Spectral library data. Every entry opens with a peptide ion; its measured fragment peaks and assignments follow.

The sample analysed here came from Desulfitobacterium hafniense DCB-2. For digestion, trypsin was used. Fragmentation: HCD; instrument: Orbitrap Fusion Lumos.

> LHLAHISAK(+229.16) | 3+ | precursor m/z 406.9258
110.072	767 Imm-H
116.071	43
142.098	48
158.093	60
166.062	208
175.120	274
178.135	215
181.110	73 internal AH-CO
206.130	41
209.105	146 internal AH
216.131	146
223.157	352 a2
230.128	62
230.172	361 intact tag
234.125	198
251.152	628 b2
257.163	68
272.673	65
274.189	777
279.147	44
304.179	225
322.190	379 internal HLA
343.190	41
350.185	259
364.237	221 b3
376.278	398 y1
392.779	52
428.298	42
431.254	91
435.274	99 b4
447.316	339 y2
459.249	117 internal HLAH
464.290	111
473.296	108
516.338	59 y3-H2O
534.348	1000 y3
544.337	68 y8-H2O++
647.433	239 y4
769.446	55
773.453	44
Certainty: very high